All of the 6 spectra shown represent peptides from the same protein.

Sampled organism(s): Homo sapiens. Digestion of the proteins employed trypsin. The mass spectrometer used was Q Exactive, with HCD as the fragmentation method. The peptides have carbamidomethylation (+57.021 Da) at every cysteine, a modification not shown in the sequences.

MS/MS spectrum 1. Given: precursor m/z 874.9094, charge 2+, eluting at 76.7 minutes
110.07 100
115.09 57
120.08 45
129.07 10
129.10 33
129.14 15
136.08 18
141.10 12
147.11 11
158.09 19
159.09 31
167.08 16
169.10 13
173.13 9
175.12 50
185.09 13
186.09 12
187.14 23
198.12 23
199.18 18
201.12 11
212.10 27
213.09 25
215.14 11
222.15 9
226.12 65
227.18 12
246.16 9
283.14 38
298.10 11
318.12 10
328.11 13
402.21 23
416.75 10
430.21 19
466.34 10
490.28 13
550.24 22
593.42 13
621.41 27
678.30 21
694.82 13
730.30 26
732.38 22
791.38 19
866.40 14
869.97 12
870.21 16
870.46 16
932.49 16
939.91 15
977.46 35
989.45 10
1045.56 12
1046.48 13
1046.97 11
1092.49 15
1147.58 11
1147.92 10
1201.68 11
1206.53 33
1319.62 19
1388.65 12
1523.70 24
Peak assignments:
120.08  Imm-F
158.09  y1-NH3
159.09  Imm-W
175.12  y1
198.12  a2
226.12  b2
283.14  b3
318.12  y2-NH3
402.21  a4
430.21  b4
550.24  y4
678.30  y5
791.38  y6
866.40  prec-NH3²⁺
977.46  y7
1092.49  y8
1206.53  y9
1319.62  y10
1523.70  y12
Ranking:
* PQGFINDWLQSQCR (0.99)

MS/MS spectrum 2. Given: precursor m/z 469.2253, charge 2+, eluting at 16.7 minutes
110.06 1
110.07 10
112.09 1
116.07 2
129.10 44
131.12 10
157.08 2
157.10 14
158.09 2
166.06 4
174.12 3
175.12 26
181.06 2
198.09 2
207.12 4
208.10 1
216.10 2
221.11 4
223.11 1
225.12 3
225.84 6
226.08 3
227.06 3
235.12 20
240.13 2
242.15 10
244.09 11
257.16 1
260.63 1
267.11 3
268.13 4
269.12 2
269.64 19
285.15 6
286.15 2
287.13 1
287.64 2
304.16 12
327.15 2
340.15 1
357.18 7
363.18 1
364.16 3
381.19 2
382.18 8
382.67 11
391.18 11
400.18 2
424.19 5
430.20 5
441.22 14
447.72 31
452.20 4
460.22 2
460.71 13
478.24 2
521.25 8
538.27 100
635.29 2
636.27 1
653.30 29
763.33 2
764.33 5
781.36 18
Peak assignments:
110.07  Imm-H
112.09  Imm-R-NH3
129.10  a1
157.10  b1
158.09  y1-NH3
175.12  y1
207.12  int. PH-CO
216.10  int. QD-CO
235.12  int. PH
244.09  int. QD
257.16  a2
260.63  y4-H2O²⁺
267.11  int. HE
268.13  b2-NH3
269.64  y4²⁺
285.15  b2
286.15  y2-H2O
287.13  y2-NH3
304.16  y2
327.15  y5²⁺
364.16  int. PHE
382.67  y6-NH3²⁺
391.18  y6²⁺
400.18  b3
424.19  y3-NH3
441.22  y3
460.22  prec-H2O²⁺
460.71  prec-NH3²⁺
521.25  y4-NH3
538.27  y4
635.29  y5-H2O
636.27  y5-NH3
653.30  y5
763.33  b6
764.33  y6-NH3
781.36  y6
Ranking:
* [Carbamyl]-LQDPHER (0.85)

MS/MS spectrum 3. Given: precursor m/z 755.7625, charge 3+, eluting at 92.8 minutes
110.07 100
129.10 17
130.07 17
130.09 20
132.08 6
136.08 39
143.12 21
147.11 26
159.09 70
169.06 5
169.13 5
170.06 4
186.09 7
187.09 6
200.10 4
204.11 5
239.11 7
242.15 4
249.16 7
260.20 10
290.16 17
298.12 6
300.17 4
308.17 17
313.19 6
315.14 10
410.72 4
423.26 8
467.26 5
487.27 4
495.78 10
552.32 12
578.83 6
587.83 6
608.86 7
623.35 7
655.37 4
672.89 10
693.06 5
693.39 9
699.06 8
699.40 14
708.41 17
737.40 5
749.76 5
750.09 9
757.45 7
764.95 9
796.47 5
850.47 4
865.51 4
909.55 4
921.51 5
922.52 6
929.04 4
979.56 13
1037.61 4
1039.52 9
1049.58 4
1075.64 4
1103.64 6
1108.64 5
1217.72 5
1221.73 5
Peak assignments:
110.07  Imm-H
129.10  y1-H2O
130.09  y1-NH3
136.08  Imm-Y
143.12  a2
147.11  y1
159.09  Imm-W
200.10  int. QA
239.11  int. HT
242.15  int. IQ
260.20  y2
290.16  b3-H2O
300.17  int. LW
308.17  b3
313.19  int. IQA
315.14  int. WQ
423.26  y3
487.27  b9-NH3²⁺
495.78  b9²⁺
552.32  b10²⁺
608.86  b11²⁺
672.89  b12²⁺
699.06  y17³⁺
699.40  b13-H2O²⁺
708.41  b13²⁺
737.40  y5
749.76  prec-H2O³⁺
750.09  prec-NH3³⁺
764.95  b14²⁺
850.47  y6
921.51  y7
922.52  y7 M+1
929.04  y15²⁺
979.56  y16²⁺
1049.58  y8
1103.64  b10
Ranking:
* GIHTQTRPVIIQALWQYIK (0.99)

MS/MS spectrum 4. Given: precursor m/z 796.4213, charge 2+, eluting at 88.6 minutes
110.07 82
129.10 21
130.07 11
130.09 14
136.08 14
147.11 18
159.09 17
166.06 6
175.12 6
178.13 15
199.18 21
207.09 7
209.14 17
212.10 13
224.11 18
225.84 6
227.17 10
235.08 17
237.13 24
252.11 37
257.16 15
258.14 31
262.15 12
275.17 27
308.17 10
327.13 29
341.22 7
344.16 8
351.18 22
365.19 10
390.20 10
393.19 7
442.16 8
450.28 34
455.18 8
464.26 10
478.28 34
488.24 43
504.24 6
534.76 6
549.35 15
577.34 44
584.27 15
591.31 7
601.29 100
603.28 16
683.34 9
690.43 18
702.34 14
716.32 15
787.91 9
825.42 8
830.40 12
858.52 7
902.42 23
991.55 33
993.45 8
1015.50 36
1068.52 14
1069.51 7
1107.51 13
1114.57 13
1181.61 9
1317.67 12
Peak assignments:
110.07  Imm-H
129.10  y1-H2O
130.09  y1-NH3
147.11  y1
199.18  a2
209.14  int. HV-CO
212.10  int. PN
224.11  int. NH-CO
227.17  b2
237.13  int. HV
252.11  int. NH
257.16  y2-H2O
258.14  y2-NH3
275.17  y2
327.13  int. DPN
341.22  b3
351.18  int. NHV
365.19  int. INH
390.20  y3
442.16  int. DPND
450.28  a4
464.26  int. INHV
478.28  b4
504.24  y4
549.35  a5
577.34  b5
584.27  y5-NH3
601.29  y5
683.34  y12²⁺
690.43  b6
716.32  y6
787.91  prec-NH3²⁺
858.52  b8-H2O
902.42  y8
991.55  b9
1015.50  y9
1114.57  y10
1317.67  b12
Ranking:
* IINHVISVDPNDQK (0.99)

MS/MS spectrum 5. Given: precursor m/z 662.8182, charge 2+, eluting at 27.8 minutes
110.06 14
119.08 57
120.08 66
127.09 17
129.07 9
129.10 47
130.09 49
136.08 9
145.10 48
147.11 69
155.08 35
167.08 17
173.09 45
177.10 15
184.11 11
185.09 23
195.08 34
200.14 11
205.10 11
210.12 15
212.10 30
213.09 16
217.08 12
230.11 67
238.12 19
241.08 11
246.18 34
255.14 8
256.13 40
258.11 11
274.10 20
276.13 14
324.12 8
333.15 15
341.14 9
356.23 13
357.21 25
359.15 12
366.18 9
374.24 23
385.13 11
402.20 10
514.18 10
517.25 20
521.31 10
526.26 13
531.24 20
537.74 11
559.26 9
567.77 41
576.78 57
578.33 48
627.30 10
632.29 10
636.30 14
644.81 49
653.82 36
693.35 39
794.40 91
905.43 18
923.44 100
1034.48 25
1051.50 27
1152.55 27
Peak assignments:
120.08  Imm-F
129.10  y1-H2O
130.09  y1-NH3
145.10  a2
147.11  y1
155.08  b2-H2O
173.09  b2
177.10  int. GF-CO
205.10  int. GF
212.10  int. TQ-H2O
217.08  int. TD
230.11  int. TQ
246.18  y2
256.13  b3-H2O
258.11  int. QE
274.10  int. TDG
276.13  int. FQ
333.15  int. GFQ
341.14  int. TQE-H2O
356.23  y3-H2O
357.21  y3-NH3
359.15  int. TQE
374.24  y3
402.20  b4
517.25  y9-H2O²⁺
521.31  y4
526.26  y9²⁺
531.24  b5
567.77  y10-H2O²⁺
576.78  y10²⁺
578.33  y5
627.30  y11²⁺
632.29  b6
653.82  prec-H2O²⁺
693.35  y6
794.40  y7
905.43  y8-H2O
923.44  y8
1034.48  y9-NH3
1051.50  y9
1152.55  y10
Ranking:
* ATTQETDGFQVK (0.99)

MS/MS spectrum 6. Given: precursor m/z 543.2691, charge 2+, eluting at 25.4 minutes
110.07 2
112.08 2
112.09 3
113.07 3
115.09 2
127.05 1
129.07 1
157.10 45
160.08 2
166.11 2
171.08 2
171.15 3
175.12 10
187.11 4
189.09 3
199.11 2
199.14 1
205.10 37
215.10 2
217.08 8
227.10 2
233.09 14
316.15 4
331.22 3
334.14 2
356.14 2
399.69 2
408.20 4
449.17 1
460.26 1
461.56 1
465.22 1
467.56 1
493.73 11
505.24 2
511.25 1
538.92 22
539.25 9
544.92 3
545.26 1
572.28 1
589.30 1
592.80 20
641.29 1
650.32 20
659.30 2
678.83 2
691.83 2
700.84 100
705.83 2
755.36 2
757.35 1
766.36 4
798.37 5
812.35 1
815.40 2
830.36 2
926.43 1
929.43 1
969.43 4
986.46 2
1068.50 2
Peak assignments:
112.09  Imm-R-NH3
157.10  b2
175.12  y1
331.22  y2
356.14  int. PEE
399.69  y6-NH3²⁺
408.20  y6²⁺
460.26  y3
465.22  y7²⁺
493.73  y8²⁺
572.28  y4-NH3
589.30  y4
641.29  int. PEEER
798.37  y6-NH3
815.40  y6
969.43  y8-NH3
986.46  y8
Ranking:
* VGNPEEERR (0.99)

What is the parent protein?
SWI/SNF-related matrix-associated actin-dependent regulator of chromatin subfamily D member 1 (SMARCD1, Q96GM5).

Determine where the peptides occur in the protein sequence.
ATTQETDGFQVK (262-273), GIHTQTRPVIIQALWQYIK (306-324), LQDPHER (328-334), IINHVISVDPNDQK (372-385), PQGFINDWLQSQCR (448-461), VGNPEEERR (470-478).

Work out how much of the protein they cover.
The protein has 515 residues and they cover 75 of them (15%).